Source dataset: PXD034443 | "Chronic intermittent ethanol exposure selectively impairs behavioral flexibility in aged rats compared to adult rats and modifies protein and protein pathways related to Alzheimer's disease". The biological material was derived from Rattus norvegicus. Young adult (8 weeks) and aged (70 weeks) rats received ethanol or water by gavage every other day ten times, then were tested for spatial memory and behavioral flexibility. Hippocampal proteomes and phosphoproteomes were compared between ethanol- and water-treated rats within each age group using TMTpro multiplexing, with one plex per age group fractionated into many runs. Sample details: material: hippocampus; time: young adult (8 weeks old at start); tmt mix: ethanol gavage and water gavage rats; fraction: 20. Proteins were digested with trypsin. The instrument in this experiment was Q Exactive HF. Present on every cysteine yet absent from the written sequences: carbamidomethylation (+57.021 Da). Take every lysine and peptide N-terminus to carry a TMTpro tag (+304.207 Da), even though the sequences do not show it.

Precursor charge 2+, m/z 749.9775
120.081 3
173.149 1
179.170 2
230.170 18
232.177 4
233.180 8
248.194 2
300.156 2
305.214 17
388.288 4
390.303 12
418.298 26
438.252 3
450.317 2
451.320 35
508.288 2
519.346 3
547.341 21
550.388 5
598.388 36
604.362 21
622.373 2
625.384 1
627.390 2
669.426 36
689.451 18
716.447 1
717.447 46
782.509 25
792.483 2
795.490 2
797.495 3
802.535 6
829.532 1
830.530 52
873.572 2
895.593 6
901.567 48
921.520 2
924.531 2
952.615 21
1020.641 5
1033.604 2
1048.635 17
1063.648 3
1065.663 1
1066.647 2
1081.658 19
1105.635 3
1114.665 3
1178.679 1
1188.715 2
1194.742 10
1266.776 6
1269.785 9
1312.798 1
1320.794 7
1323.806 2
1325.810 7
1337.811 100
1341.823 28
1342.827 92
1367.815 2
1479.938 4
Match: LEGLLAFK 99%
Chemical formula: C59[13C]14H121N11[15N]4O17; Calculated mass: 1497.9416 Da; Precursor error: -0.8 ppm; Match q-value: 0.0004; Neutral mass: 1497.940 Da
Explained peaks:
120.081 3 imm F
173.149 1 ?
179.170 2 ?
230.170 18 ?
232.177 4 ?
233.180 8 ?
248.194 2 ?
300.156 2 internal EGL
305.214 17 whole tag
388.288 4 ?
390.303 12 a1
418.298 26 b1
438.252 3 ?
450.317 2 ?
451.320 35 y1
508.288 2 ?
519.346 3 a2
547.341 21 b2
550.388 5 ?
598.388 36 y2
604.362 21 b3
622.373 2 ?
625.384 1 ?
627.390 2 ?
669.426 36 y3
689.451 18 a4
716.447 1 ?
717.447 46 b4
782.509 25 y4
792.483 2 ?
795.490 2 ?
797.495 3 ?
802.535 6 a5
829.532 1 ?
830.530 52 b5
873.572 2 a6
895.593 6 y5
901.567 48 b6
921.520 2 ?
924.531 2 ?
952.615 21 y6
1020.641 5 a7
1033.604 2 ?
1048.635 17 b7
1063.648 3 y7-H2O
1065.663 1 ?
1066.647 2 ?
1081.658 19 y7
1105.635 3 ?
1114.665 3 ?
1178.679 1 ?
1188.715 2 ?
1194.742 10 ?
1266.776 6 ?
1269.785 9 ?
1312.798 1 ?
1320.794 7 ?
1323.806 2 ?
1325.810 7 ?
1337.811 100 ?
1341.823 28 ?
1342.827 92 ?
1367.815 2 ?
1479.938 4 ?